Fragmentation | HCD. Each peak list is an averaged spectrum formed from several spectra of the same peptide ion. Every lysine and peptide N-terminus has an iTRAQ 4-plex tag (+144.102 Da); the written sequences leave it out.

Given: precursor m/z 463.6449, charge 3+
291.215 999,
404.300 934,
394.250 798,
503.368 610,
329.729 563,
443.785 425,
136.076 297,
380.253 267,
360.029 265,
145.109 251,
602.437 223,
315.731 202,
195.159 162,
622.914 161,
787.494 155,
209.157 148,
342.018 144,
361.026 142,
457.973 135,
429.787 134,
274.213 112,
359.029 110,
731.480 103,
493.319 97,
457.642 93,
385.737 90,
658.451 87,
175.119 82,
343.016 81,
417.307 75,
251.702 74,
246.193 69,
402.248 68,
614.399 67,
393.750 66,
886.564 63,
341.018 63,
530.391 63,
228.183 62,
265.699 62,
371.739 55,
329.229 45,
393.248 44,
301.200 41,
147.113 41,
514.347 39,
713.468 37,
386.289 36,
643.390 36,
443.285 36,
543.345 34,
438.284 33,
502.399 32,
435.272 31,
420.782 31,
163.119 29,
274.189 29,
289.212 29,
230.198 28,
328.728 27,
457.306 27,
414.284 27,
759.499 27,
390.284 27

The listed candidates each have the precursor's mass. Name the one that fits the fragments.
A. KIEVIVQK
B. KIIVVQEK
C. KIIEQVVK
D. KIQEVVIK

D

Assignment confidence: 0.99
Fragment ions: {"145.109": "tag ion", "209.157": "b_1^2", "265.699": "b_2^2", "274.189": "y_1-NH3", "291.215": "y_1", "329.729": "b_3^2", "385.737": "b_4-NH3^2", "386.289": "y_2-H2O", "394.250": "b_4^2", "404.300": "y_2", "417.307": "b_1", "435.272": "b_5-NH3^2", "443.785": "b_5^2", "457.642": "parent-H2O^3", "457.973": "parent-NH3^3", "493.319": "b_6^2", "502.399": "a_2", "503.368": "y_3", "530.391": "b_2", "602.437": "y_4", "658.451": "b_3", "713.468": "y_5-H2O", "731.480": "y_5", "759.499": "a_4", "787.494": "b_4", "886.564": "b_5"}